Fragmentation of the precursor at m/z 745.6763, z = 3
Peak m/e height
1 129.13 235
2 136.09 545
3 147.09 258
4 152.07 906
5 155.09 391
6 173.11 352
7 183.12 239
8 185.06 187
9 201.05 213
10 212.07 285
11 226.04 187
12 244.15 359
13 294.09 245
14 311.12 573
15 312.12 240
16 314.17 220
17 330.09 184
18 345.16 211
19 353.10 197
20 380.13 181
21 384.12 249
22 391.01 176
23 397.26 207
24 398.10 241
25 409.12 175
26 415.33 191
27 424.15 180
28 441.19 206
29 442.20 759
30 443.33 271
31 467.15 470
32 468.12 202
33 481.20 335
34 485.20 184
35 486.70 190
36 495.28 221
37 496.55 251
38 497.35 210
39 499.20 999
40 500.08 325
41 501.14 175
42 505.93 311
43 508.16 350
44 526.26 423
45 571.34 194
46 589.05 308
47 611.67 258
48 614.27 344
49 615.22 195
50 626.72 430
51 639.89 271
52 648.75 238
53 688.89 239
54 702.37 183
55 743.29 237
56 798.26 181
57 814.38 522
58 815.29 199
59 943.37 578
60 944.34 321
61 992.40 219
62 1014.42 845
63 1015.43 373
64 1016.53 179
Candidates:
#1 S(+79.97)LQSQPGTQTLAEAEDGPPTK, probability 40%
#2 SLQS(+79.97)QPGTQTLAEAEDGPPTK, probability 35%
#3 SLQSQPGT(+79.97)QTLAEAEDGPPTK, probability 15%
#4 SLQSQPGTQT(+79.97)LAEAEDGPPTK, probability 10%
Fragment assignments for the first candidate:
* 499.20 = y5
* 1014.42 = y10
* 442.20 = y4
* 943.37 = y9
* 311.12 = b3-H3PO4
* 814.38 = y8
* 526.26 = b5-H3PO4
* 1015.43 = y10 13C
* 173.11 = y3²⁺
* 508.16 = y10²⁺
* 614.27 = y6
* 500.08 = y5 13C
* 944.34 = y9 13C
* 505.93 = b10-H3PO4²⁺
* 443.33 = y4 13C
* 147.09 = y1
* 398.10 = b4-H3PO4
* 183.12 = b2-H3PO4
* 743.29 = y7
* 345.16 = y3
* 815.29 = y8 13C
* 702.37 = b13-H2O²⁺
* 409.12 = b3

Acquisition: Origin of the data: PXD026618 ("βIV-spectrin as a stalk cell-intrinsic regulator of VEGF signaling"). Sample source (organism): Mus musculus. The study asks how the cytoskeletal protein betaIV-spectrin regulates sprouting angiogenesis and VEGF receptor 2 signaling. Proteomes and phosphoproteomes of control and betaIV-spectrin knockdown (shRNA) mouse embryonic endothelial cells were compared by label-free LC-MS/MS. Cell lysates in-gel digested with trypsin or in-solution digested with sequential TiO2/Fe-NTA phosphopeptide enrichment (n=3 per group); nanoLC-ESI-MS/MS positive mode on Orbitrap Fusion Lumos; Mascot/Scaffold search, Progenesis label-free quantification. The sample: material: endothelial cells; extract: phosphopeptide enrichment, TiO2. Which instrument? Orbitrap Fusion Lumos. Fragment tolerance: 0.5 m/z.